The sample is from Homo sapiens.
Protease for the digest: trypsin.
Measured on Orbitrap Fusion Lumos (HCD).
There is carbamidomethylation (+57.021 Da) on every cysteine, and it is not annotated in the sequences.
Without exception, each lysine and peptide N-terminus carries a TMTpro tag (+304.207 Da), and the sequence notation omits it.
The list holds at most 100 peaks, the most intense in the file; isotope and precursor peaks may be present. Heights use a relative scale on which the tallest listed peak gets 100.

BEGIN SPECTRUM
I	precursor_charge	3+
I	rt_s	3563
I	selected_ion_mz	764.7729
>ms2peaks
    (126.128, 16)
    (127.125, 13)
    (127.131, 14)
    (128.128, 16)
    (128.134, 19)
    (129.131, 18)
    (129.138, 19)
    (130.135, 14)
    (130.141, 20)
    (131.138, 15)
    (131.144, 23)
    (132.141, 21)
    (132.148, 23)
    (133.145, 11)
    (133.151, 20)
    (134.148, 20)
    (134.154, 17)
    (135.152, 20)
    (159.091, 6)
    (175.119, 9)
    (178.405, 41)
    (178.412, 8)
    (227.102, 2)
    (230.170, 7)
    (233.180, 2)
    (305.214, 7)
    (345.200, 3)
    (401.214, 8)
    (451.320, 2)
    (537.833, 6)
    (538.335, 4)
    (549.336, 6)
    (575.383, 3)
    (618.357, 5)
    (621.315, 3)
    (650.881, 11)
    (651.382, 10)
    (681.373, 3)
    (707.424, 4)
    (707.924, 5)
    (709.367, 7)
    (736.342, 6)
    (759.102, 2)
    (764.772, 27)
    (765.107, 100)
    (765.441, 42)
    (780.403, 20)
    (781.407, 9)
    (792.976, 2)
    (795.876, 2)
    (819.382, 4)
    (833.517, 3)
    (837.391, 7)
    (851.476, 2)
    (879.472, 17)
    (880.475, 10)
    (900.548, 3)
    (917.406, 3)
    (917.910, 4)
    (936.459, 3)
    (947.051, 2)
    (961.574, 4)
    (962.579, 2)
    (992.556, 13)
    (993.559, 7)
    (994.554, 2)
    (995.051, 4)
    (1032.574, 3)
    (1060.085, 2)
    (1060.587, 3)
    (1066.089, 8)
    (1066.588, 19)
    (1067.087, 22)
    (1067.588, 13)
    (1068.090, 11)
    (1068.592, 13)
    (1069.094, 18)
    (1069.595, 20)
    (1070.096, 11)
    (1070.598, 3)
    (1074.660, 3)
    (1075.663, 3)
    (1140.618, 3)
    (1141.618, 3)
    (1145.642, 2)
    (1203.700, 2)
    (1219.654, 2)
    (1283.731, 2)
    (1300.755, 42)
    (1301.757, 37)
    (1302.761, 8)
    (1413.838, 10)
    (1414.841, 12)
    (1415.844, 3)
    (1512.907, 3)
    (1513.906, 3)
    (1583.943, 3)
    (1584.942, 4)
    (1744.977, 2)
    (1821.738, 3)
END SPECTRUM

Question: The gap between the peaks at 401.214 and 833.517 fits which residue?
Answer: For a gap of 432.303, the match is lysine (K) with a TMTpro tag, with residue mass 432.302.

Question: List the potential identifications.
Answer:
  PFCAVLPEIQKPER | very high, 99%

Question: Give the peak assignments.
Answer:
mz,ion
175.119,y1
401.214,y3
833.517,y4
961.574,y5
1074.660,y6
537.833,y6++
1203.700,y7
1300.755,y8
650.881,y8++
1413.838,y9
707.424,y9++
1512.907,y10
1583.943,y11
549.336,b2
709.367,b3
780.403,b4
879.472,b5
992.556,b6
1283.731,y8-NH3
681.373,a3
851.476,a5
759.102,prec-NH3+++
764.772,prec+++
227.102,int. PE
900.548,int. PEIQK
305.214,whole tag
126.128,tag reporter
127.125,tag reporter
127.131,tag reporter
128.128,tag reporter
128.134,tag reporter
129.131,tag reporter
129.138,tag reporter
130.135,tag reporter
130.141,tag reporter
131.138,tag reporter
131.144,tag reporter
132.141,tag reporter
132.148,tag reporter
133.145,tag reporter
133.151,tag reporter
134.148,tag reporter
134.154,tag reporter
135.152,tag reporter
538.335,y6++ iso1
651.382,y8++ iso1
707.924,y9++ iso1
781.407,b4 iso1
880.475,b5 iso1
962.579,y5 iso1
993.559,b6 iso1
994.554,b6 iso2
1075.663,y6 iso1
1301.757,y8 iso1
1302.761,y8 iso2
1414.841,y9 iso1
1415.844,y9 iso2
1513.906,y10 iso1
1584.942,y11 iso1